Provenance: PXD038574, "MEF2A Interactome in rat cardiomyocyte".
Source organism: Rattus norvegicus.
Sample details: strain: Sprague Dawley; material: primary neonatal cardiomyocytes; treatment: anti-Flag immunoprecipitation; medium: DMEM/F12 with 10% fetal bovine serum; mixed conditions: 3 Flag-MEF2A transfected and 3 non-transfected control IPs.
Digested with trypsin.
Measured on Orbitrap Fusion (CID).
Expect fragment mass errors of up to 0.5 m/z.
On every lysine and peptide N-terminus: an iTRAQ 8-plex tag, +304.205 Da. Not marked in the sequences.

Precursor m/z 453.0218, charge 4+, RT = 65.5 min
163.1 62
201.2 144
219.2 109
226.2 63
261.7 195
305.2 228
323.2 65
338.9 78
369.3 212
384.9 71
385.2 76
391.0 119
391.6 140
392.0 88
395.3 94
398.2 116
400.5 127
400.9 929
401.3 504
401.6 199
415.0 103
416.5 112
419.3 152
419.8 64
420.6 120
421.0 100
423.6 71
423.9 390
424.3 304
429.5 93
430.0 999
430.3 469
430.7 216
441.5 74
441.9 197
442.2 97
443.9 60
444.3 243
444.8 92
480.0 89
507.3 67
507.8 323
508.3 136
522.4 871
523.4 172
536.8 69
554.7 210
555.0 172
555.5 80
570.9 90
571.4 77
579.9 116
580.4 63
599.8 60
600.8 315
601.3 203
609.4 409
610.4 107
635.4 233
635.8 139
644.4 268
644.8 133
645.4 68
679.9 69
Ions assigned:
| m/z | ion |
|---|---|
| 226.2 | y1(2+) |
| 369.3 | b1(2+) |
| 398.2 | y4(2+) |
| 507.8 | b3(2+) |
| 522.4 | y2 |
| 523.4 | y2 M+1 |
| 536.8 | y6(2+) |
| 600.8 | b4(2+) |
| 609.4 | y3 |
| 610.4 | y3 M+1 |
| 644.4 | b5(2+) |
| 679.9 | b6(2+) |
Putative peptide: KYNWSAK (confidence 0.95)
PTMs: only the fixed ones
Theoretical neutral mass: 1808.0713 Da
Precursor error: -7.3 ppm
Share of listed intensity explained: 25%
Bond coverage: 5 of 6
Precursor neutral mass: 1808.058 Da
Order not shown by the fragments: Y2-N3